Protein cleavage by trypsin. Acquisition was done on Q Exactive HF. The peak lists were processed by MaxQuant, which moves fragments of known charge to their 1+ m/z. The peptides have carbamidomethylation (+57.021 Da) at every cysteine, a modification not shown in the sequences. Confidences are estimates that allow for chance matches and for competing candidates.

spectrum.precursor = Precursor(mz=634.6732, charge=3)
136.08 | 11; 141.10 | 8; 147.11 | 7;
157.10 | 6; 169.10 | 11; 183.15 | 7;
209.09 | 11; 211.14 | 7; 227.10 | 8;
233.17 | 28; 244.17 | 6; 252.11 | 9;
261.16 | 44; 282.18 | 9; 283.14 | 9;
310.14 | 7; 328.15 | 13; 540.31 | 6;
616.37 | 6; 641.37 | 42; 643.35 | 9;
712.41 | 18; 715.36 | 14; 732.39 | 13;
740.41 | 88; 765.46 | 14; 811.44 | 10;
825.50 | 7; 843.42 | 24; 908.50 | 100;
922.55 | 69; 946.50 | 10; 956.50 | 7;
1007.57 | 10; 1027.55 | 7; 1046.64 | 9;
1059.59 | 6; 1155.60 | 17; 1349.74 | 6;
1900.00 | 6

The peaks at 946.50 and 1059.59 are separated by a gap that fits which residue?
The separation is 113.09, consistent with leucine or isoleucine (L/I) at residue mass 113.08.

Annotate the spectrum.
[(147.11, "y(1)"), (616.37, "y(6)"), (946.50, "y(9)"), (1059.59, "y(10)"), (252.11, "b(2)"), (715.36, "b(6)"), (843.42, "b(7)"), (956.50, "b(8)"), (1027.55, "b(9)"), (1155.60, "b(10)")]

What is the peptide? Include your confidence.
HNLVNHQLAQMGLDLAK
P(correct): 0.99

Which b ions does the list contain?
b2, b6, b7, b8, b9 and b10.

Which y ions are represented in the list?
y1, y6, y9 and y10.

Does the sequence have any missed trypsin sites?
Count: 0.